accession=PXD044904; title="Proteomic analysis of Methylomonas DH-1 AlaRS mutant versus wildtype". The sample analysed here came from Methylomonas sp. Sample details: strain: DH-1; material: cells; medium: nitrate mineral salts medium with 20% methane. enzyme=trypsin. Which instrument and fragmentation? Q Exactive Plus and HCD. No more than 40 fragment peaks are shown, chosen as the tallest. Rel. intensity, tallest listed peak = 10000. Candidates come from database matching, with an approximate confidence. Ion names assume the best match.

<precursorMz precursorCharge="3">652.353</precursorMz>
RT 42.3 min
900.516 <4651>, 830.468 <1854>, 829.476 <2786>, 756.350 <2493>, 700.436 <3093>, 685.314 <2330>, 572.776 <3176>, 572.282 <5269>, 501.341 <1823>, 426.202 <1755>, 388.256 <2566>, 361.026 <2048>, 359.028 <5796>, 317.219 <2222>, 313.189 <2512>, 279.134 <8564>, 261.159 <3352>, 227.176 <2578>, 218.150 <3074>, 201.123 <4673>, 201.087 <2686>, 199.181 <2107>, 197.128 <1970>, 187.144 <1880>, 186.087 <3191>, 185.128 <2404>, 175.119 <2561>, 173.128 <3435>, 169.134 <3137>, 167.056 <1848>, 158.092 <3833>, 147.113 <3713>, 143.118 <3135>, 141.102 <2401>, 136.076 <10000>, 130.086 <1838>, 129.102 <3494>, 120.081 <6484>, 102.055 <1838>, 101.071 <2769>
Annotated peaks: 147.113 (y1), 218.150 (y2), 317.219 (y3), 388.256 (y4), 501.341 (y5), 700.436 (y7), 829.476 (y8), 900.516 (y9), 186.087 (b2), 685.314 (b6), 756.350 (b7), 129.102 (y1-H2O), 130.086 (y1-NH3), 201.123 (y2-NH3), 158.092 (a2), 313.189 (internal-QLA), 101.071 (Imm-Q), 102.055 (Imm-E)
Proposed sequence: NAEEQLAVTVAEAQLAVAK
P(correct): 0.99
Could also be: none
Elemental formula: C84H143N23O30
Intensity explained: 40%
Backbone bonds with an ion: 11 of 18
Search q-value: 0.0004
Observed mass: 1954.037 Da
Order not shown by the fragments: N1-A2, E3-L6, V8-V10, A13-Q14